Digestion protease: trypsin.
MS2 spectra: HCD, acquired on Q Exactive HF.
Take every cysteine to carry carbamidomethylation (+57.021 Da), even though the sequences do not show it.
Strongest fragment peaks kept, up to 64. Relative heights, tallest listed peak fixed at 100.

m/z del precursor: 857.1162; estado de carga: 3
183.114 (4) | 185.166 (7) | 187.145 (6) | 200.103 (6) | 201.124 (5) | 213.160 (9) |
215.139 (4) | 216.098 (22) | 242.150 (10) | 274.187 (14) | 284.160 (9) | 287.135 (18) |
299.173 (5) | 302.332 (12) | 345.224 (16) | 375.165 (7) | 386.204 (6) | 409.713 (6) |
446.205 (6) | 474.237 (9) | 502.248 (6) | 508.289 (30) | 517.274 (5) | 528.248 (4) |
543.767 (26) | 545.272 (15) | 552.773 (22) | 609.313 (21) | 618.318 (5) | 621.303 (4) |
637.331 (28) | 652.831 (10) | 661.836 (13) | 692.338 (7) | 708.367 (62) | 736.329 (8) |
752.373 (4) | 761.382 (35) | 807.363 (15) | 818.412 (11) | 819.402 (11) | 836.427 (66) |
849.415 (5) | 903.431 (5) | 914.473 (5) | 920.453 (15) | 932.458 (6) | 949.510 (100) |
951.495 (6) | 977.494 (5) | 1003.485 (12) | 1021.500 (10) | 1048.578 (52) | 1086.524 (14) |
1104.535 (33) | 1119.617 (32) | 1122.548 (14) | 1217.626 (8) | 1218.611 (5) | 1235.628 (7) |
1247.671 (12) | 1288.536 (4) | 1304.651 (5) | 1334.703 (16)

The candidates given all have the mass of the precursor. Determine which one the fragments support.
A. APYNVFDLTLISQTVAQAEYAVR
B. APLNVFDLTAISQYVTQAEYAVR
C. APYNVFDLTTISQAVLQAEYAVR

Select C (APYNVFDLTTISQAVLQAEYAVR).

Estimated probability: 99%
Labelled peaks:
  183.114 int. IS-H2O
  185.166 int. VL-CO
  187.145 int. LT-CO
  200.103 int. QA
  201.124 int. IS
  213.160 int. VL
  215.139 int. LT
  216.098 int. SQ
  242.150 int. LQ
  274.187 y2
  287.135 int. SQA
  299.173 int. QAV
  345.224 y3
  375.165 int. PYN
  386.204 int. SQAV
  409.713 y7-H2O++
  446.205 b4
  474.237 int. PYNV
  508.289 y4
  517.274 a5
  528.248 b5-NH3
  545.272 b5
  621.303 int. PYNVF
  637.331 y5
  692.338 b6
  708.367 y6
  736.329 int. PYNVFD
  807.363 b7
  818.412 y7-H2O
  819.402 y7-NH3
  836.427 y7
  903.431 b8-NH3
  920.453 b8
  949.510 y8
  1003.485 b9-H2O
  1021.500 b9
  1048.578 y9
  1104.535 b10-H2O
  1119.617 y10
  1122.548 b10
  1217.626 b11-H2O
  1218.611 b11-NH3
  1235.628 b11
  1247.671 y11
  1304.651 b12-H2O
  1334.703 y12